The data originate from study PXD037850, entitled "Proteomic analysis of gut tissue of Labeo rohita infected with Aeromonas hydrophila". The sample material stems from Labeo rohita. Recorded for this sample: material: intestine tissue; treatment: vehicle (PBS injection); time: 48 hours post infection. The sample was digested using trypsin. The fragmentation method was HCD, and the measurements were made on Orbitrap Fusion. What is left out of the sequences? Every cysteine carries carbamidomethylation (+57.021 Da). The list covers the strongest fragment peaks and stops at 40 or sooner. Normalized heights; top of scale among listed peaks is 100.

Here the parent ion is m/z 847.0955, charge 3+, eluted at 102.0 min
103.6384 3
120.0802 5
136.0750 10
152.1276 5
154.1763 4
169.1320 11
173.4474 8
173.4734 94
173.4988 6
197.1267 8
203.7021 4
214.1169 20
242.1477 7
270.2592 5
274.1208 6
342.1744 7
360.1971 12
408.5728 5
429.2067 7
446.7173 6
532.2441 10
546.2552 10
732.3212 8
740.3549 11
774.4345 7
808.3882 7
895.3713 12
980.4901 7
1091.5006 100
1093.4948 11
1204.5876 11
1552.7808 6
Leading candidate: (carb)-GLQSDTLYTVTLIPVYAEGDGQR
Certainty: uncertain, 40%
Neutral mass: 2538.265 Da
Fragment matches:
103.6384 3 ?
120.0802 5 ?
136.0750 10 immonium Y
152.1276 5 ?
154.1763 4 ?
169.1320 11 int(PV-CO)
173.4474 8 ?
173.4734 94 ?
173.4988 6 ?
197.1267 8 int(PV)
203.7021 4 ?
214.1169 20 b2
242.1477 7 int(LQ)
270.2592 5 ?
274.1208 6 ?
342.1744 7 b3
360.1971 12 y3
408.5728 5 ?
429.2067 7 b4
446.7173 6 ?
532.2441 10 y5
546.2552 10 y10++
732.3212 8 y7
740.3549 11 b7-H2O
774.4345 7 ?
808.3882 7 ?
895.3713 12 ?
980.4901 7 ?
1091.5006 100 y10
1093.4948 11 ?
1204.5876 11 y11
1552.7808 6 ?